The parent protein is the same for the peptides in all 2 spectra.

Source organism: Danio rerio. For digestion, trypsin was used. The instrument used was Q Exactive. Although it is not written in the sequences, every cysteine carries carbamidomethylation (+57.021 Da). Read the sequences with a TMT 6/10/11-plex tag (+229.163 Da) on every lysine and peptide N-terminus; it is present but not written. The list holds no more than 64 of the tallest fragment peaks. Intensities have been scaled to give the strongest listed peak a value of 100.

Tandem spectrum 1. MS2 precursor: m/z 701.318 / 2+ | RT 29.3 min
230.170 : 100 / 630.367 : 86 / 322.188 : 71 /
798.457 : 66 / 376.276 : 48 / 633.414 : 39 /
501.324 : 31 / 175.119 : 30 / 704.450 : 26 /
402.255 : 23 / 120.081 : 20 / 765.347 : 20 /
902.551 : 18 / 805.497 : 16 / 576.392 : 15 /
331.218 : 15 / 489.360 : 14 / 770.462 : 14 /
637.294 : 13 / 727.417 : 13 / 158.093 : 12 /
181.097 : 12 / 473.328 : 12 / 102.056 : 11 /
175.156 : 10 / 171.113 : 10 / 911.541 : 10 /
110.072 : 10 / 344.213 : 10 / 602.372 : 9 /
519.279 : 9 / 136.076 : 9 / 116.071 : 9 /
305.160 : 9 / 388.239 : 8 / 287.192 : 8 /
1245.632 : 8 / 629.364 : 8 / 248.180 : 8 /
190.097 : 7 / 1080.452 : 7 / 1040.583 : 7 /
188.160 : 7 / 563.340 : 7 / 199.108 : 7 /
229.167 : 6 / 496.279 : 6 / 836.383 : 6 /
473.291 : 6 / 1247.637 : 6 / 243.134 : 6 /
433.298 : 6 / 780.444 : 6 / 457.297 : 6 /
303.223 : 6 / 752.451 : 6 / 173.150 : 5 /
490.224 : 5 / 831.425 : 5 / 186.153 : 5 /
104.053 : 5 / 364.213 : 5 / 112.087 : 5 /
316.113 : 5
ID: TGMMDAEDFR, probability 99%
Fragment matches: 102.056 = E immonium, 104.053 = M immonium, 112.087 = R-NH3 immonium, 120.081 = F immonium, 158.093 = y1-NH3, 175.119 = y1, 230.170 = whole tag, 303.223 = a1, 305.160 = y2-NH3, 316.113 = int(DAE), 322.188 = y2, 331.218 = b1, 388.239 = b2, 519.279 = b3, 637.294 = y5, 765.347 = b5, 836.383 = b6, 1080.452 = b8

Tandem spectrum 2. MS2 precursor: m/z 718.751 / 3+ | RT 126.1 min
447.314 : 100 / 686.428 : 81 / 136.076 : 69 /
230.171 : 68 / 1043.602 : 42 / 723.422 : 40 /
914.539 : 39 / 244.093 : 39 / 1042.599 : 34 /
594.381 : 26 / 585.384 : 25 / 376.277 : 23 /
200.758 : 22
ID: LLETIDQLYLEFAK, probability 99%
Fragment matches: 136.076 = Y immonium, 230.171 = whole tag, 244.093 = int(DQ), 376.277 = y1, 447.314 = y2, 585.384 = b3, 594.381 = y3, 686.428 = b4, 723.422 = y4, 914.539 = b6, 1042.599 = b7, 1043.602 = b7 isotope

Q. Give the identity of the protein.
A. Alpha-actinin-1 isoform X6 (actn1, A0AB32T375).

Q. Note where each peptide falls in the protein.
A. LLETIDQLYLEFAK (513-526), TGMMDAEDFR (800-809).

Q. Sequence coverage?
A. Coverage: 24 of 924 residues, 3%.